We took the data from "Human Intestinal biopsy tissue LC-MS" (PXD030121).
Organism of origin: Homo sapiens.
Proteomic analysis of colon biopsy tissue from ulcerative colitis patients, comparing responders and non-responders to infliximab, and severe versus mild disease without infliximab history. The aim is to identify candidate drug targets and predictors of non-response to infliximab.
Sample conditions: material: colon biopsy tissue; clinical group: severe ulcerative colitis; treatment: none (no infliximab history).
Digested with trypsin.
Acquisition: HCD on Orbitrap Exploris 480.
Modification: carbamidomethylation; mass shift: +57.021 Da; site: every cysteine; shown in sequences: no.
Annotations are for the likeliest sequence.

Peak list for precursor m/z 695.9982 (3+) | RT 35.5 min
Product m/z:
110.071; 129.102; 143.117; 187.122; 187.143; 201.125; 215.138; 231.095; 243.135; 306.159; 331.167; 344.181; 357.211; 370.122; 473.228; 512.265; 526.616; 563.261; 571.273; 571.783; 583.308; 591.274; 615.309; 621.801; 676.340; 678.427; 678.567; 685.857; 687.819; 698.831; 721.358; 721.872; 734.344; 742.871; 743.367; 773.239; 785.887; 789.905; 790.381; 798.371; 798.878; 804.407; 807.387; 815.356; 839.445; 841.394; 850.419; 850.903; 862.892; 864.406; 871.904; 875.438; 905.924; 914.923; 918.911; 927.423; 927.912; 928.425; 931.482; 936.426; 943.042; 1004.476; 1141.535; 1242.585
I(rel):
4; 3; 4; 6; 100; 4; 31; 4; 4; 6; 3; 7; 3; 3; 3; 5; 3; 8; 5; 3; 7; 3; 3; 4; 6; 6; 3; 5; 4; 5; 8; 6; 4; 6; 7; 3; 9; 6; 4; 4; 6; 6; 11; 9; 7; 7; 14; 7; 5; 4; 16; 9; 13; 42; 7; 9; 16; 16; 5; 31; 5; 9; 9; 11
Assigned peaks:
ion	m/z
a2	187.143
b2	215.138
y15(2+)	936.426
b8-NH3	928.425
y14(2+)	871.904
y15-NH3(2+)	927.912
y10	1242.585
y13(2+)	807.387
y15-H2O(2+)	927.423
y8	1004.476
y9	1141.535
y7	875.438
y4	563.261
b3	344.181
y12(2+)+i	743.367
y2	306.159
y12(2+)	742.871
y5	676.340
y13-NH3(2+)	798.878
y6	804.407
y9(2+)	571.273
y14-H2O(2+)	862.892
y11-NH3(2+)	698.831
y10(2+)	621.801
int(LE)	243.135
y13-H2O(2+)	798.371
y12-NH3(2+)	734.344
imm. H	110.071
b4	473.228
Interpretation: TLEEEAK(carb)THEAQIQEMR
Confidence in the match: strong
Other candidates: nothing close
Chemical formula: C85H140N26O33S
Calculated mass: 2084.9797 Da
Error: -3.3 ppm
Bonds covered: 12 of 16
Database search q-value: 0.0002
Protein match: Myosin-9 (MYH9, P35579)
Measured neutral mass: 2084.973 Da
Order taken from the database: T1-L2, A6-K7, Q14-E15, M16-R17